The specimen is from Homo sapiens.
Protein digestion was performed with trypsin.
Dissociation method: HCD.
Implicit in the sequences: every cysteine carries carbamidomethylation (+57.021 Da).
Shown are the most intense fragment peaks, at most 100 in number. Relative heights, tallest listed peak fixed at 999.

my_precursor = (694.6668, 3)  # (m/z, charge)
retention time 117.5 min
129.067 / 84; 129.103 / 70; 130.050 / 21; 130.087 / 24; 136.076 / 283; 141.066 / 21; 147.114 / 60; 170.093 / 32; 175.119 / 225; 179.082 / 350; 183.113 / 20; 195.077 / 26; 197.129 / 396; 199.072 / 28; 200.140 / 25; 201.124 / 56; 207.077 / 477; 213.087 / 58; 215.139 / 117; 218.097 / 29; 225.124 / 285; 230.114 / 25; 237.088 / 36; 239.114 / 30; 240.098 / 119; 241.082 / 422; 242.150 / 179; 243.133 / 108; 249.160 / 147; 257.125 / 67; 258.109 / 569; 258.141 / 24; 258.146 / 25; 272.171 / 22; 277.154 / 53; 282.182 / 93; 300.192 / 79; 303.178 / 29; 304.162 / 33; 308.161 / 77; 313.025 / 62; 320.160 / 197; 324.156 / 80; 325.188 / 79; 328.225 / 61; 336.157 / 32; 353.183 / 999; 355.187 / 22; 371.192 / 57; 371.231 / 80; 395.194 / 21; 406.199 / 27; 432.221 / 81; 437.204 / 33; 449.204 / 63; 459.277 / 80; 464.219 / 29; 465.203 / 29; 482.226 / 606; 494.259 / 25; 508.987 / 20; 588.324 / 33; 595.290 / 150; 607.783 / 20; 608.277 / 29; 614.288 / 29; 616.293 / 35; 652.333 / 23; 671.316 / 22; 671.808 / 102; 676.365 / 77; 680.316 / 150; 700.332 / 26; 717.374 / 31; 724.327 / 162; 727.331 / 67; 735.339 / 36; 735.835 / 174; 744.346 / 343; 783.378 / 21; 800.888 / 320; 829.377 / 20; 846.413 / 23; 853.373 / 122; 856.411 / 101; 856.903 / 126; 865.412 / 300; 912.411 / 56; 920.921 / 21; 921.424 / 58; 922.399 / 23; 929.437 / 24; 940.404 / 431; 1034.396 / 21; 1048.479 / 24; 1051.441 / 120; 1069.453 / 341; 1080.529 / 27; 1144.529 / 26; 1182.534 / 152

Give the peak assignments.
| m/z | ion |
|---|---|
| 175.119 | y(1) |
| 197.129 | a(2) |
| 215.139 | int EL-CO |
| 225.124 | b(2) |
| 230.114 | int QE-CO |
| 240.098 | int QE-H2O |
| 242.150 | int LQ |
| 243.133 | int EL |
| 257.125 | int QQ |
| 258.109 | int QE |
| 303.178 | y(2) |
| 325.188 | a(3) |
| 336.157 | b(3)-NH3 |
| 353.183 | b(3) |
| 371.192 | int LQE |
| 459.277 | y(3) |
| 464.219 | b(4)-H2O |
| 465.203 | b(4)-NH3 |
| 482.226 | b(4) |
| 588.324 | y(4) |
| 616.293 | y(9)^2+ |
| 671.316 | y(10)-H2O^2+ |
| 671.808 | y(10)-NH3^2+ |
| 680.316 | y(10)^2+ |
| 700.332 | y(5)-NH3 |
| 735.339 | y(11)-H2O^2+ |
| 735.835 | y(11)-NH3^2+ |
| 744.346 | y(11)^2+ |
| 800.888 | y(12)^2+ |
| 829.377 | y(6)-NH3 |
| 846.413 | y(6) |
| 856.411 | y(13)-H2O^2+ |
| 856.903 | y(13)-NH3^2+ |
| 865.412 | y(13)^2+ |
| 920.921 | y(14)-NH3^2+ |
| 929.437 | y(14)^2+ |

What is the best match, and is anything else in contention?
(-17.03)-QLQELQQQQEEEERQR
Confidence: 0.99
Next best: none close